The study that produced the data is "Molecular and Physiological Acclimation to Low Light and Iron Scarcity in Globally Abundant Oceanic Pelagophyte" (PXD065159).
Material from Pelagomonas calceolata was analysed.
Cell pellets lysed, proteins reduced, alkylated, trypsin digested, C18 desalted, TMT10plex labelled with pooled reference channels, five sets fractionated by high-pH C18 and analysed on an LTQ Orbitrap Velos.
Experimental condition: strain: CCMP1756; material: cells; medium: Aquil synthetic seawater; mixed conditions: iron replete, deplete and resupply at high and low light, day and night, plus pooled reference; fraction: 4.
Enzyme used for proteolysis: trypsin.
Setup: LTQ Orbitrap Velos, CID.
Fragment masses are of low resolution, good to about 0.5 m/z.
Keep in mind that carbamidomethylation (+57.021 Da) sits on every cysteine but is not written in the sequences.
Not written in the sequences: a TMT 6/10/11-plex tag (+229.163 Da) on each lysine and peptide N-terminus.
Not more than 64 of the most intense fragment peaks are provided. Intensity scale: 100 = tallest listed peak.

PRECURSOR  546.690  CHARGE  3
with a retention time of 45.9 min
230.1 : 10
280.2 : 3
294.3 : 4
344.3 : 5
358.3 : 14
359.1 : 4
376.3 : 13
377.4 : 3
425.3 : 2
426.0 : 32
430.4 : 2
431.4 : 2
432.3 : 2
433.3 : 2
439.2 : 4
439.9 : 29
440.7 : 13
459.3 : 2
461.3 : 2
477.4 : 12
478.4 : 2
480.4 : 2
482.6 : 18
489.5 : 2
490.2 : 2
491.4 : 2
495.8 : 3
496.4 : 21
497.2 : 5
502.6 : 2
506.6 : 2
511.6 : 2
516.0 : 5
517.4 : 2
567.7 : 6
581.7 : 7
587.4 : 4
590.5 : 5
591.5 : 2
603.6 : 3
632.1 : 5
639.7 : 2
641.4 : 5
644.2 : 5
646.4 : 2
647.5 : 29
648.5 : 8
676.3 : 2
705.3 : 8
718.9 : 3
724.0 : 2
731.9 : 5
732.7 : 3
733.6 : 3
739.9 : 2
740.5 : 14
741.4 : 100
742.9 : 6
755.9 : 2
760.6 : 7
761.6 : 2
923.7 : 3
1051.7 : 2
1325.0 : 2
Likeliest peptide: KQYIGLTK - 0.99
Modifications: only the fixed ones
Calculated monoisotopic mass: 1637.0485 Da
Matched intensity: 37%
Bonds covered: 7 of 7
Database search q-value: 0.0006
From protein: Uncharacterized protein (PECAL_5P14700, A0A8J2SZV4)
Order not fixed by the main ion series: none
Annotated peaks: b1++ = 294.3 | y1-H2O or b2++ = 358.3 | y1 = 376.3 | y1 iso1 = 377.4 | b3++ = 439.9 | y2 = 477.4 | y2 iso1 = 478.4 | b4++ = 496.4 | b5-H2O++ = 516.0 | b6++ = 581.7 | b1 = 587.4 | y3 = 590.5 | y3 iso1 = 591.5 | b7++ = 632.1 | y4 = 647.5 | y4 iso1 = 648.5 | y5 = 760.6 | y5 iso1 = 761.6 | y6 = 923.7 | y7 = 1051.7